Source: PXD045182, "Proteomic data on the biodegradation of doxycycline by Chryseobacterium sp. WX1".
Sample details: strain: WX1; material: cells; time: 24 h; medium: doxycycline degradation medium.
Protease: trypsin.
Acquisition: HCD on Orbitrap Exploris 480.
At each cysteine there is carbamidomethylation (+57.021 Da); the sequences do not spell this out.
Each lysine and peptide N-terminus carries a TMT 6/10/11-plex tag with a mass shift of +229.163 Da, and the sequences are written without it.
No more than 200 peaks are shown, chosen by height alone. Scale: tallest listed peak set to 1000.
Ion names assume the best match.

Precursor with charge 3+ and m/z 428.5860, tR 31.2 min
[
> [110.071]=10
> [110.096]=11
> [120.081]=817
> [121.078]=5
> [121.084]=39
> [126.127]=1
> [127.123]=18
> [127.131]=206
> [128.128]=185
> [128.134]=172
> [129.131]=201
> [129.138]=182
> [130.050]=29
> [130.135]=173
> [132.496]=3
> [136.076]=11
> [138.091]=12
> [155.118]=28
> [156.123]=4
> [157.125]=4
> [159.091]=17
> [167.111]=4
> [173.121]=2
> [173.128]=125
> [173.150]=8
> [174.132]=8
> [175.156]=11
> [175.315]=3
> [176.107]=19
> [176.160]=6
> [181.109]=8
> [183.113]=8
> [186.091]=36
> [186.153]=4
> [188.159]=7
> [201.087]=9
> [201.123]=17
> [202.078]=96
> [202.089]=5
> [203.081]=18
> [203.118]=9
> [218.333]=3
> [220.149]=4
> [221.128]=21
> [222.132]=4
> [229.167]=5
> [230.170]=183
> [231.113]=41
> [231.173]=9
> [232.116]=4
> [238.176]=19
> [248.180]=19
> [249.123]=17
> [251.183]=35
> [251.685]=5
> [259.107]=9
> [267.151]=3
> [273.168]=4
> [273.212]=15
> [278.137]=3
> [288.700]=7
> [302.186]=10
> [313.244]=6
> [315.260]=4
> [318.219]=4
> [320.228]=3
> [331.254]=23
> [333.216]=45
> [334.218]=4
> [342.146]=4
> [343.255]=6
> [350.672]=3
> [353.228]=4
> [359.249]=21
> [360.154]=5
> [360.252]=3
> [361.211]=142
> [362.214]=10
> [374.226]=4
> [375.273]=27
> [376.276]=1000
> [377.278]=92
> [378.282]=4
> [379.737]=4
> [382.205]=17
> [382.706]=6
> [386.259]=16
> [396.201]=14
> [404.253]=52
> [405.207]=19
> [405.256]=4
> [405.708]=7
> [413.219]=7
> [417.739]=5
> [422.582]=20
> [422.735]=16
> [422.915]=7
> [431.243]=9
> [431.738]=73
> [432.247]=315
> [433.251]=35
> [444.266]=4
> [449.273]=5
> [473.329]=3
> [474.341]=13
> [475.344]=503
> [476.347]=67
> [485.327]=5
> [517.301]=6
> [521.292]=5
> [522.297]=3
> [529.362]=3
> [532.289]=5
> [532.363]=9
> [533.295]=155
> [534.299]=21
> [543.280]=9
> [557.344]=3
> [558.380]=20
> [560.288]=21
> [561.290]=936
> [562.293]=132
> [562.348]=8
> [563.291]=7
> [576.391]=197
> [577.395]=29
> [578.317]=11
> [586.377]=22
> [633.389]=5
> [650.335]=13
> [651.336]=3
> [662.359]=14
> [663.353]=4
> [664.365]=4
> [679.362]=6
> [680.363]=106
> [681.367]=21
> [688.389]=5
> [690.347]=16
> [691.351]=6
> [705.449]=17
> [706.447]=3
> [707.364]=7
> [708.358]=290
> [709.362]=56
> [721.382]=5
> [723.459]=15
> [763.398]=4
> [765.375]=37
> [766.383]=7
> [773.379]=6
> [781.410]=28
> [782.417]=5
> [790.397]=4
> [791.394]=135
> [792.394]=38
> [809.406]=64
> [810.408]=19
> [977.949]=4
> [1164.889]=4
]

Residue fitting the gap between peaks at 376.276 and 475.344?
The residue mass of valine (V) is 99.068, which matches the gap of 99.068.

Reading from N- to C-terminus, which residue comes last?
Lysine, written K.

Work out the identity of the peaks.
376.276	y1
475.344	y2
238.176	y2++
576.391	y3
288.700	y3++
723.459	y4
361.211	b1
432.247	b2
561.290	b3
708.358	b4
809.406	b5
359.249	y1-NH3
558.380	y3-H2O
705.449	y4-H2O
353.228	y4-H2O++
543.280	b3-H2O
690.347	b4-H2O
791.394	b5-H2O
333.216	a1
404.253	a2
533.295	a3
680.363	a4
781.410	a5
422.582	parent-H2O+++
173.128	int TV-CO
183.113	int TV-H2O
201.087	int AE
201.123	int TV
221.128	int FT-CO
231.113	int FT-H2O
249.123	int FT
120.081	F immonium
230.170	intact tag
126.127	reporter ion
127.123	reporter ion
127.131	reporter ion
128.128	reporter ion
128.134	reporter ion
129.131	reporter ion
129.138	reporter ion
130.135	reporter ion
121.084	F immonium isotope
174.132	int TV-CO isotope
222.132	int FT-CO isotope
231.173	intact tag isotope
232.116	int FT-H2O isotope
334.218	a1 isotope
360.252	y1-NH3 isotope
362.214	b1 isotope
377.278	y1 isotope
378.282	y1 2nd isotope
405.256	a2 isotope
422.915	parent-H2O+++ isotope
433.251	b2 isotope
476.347	y2 isotope
534.299	a3 isotope
562.293	b3 isotope
577.395	y3 isotope
681.367	a4 isotope
691.351	b4-H2O isotope
706.447	y4-H2O isotope
709.362	b4 isotope
782.417	a5 isotope
792.394	b5-H2O isotope
810.408	b5 isotope

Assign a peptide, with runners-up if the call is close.
* MAEFTVK	99%

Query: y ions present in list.
y1, y2, y3 and y4.

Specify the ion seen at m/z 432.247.
The peak at m/z 432.247 belongs to b2, i.e. the first 2 residues (MA), charge 1+.

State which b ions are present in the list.
b1, b2, b3, b4 and b5.

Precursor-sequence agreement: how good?
m/z calculated: 428.5860. Resulting error: +0.1 ppm.